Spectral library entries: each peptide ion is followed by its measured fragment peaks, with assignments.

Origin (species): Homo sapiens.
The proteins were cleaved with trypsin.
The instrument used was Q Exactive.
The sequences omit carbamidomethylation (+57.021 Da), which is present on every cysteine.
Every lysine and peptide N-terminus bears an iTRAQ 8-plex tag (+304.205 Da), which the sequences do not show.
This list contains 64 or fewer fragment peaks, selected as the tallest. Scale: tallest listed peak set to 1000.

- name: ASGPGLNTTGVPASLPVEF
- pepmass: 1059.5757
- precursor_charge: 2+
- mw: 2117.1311
  peak_mz  Relative assignment
  136.076        64
  138.055        61
  141.102       113
  143.100        95
  145.100        84
  147.109        82
  155.081        78
  158.081        80
  160.088       349
  162.095       411
  166.087        91      y(1)
  166.102      1000
  169.098       170
  169.134       699
  175.119        78
  183.149        67
  197.129       558
  201.123        80
  201.182       119
  203.183        61
  211.144        67
  218.097       818
  219.194        89
  220.097       194
  221.194        59
  229.118       105
  231.113        92
  232.140        71
  238.119       344
  253.079       236
  255.086       643
  256.129       133
  257.093       264
  259.093       324
  262.086        72
  277.118       517   y(2)-18
  295.129       142      y(2)
  298.176        58
  305.208        83
  326.171       407
  341.219        72
  349.154        68
  351.161       142
  351.202       161
  353.170       214
  355.168       124
  369.213        59
  376.246       183      b(1)
  377.143       119
  379.146        92
  418.295       107
  451.312       149
  463.278        90      b(2)
  491.251       420      y(4)
  501.776        67
  520.300        62      b(3)
  571.806       103
  674.373        70      b(5)
  787.466       129      b(6)
  859.455        65      y(8)
  901.508       106      b(7)
 1160.616       155     b(10)
 1231.682        73
 1259.693       208     b(11)
$$$$
Est. probability: 0.99